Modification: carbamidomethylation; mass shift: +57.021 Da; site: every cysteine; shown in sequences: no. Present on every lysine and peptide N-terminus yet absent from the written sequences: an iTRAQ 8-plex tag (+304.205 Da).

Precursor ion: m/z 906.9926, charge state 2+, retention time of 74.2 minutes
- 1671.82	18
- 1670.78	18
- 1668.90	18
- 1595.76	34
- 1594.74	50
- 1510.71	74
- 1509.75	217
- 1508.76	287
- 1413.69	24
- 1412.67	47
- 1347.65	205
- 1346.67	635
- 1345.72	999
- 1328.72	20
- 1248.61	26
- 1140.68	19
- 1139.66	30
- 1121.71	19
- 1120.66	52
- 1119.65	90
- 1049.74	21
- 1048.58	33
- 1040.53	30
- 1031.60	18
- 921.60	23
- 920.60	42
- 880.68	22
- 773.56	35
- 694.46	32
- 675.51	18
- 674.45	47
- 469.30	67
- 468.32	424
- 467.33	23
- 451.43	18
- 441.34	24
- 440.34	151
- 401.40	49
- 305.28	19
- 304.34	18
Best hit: YPEAQFVASDILR
Conf.: very strong
Alternatives: -
Chemical formula: C76[13C]7H129N20[15N]O24; Calculated monoisotopic mass: 1811.9725 Da; Matched intensity: 86%; Protein match: DnaJ homolog subfamily C member 7 (Dnajc7, A0A0G2K435); Order not shown by the fragments: A8-D10, I11-R13
Peak labels:
y3 401.40
a1 440.34
b1 468.32
b1 isotope 469.30
y6 674.45
y6 isotope 675.51
b3 694.46
y7 773.56
y8 920.60
y8 isotope 921.60
y9-NH3 1031.60
b6 1040.53
y9 1048.58
y9 isotope 1049.74
y10 1119.65
y10 isotope 1120.66
b7 1139.66
b7 isotope 1140.68
y11 1248.61
y12-NH3 1328.72
y12 1345.72
y12 isotope 1346.67
b10 1412.67
b10 isotope 1413.69
b11-NH3 1508.76
b11-NH3 isotope 1509.75

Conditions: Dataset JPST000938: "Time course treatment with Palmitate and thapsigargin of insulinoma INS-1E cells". Organism of origin: Rattus rattus. Experimental condition: material: INS-1E insulinoma cells; strain: INS-1E. The sample was digested using trypsin. Recorded with CID fragmentation (instrument: LTQ Orbitrap Velos). Fragment m/z values are accurate only to about 0.5.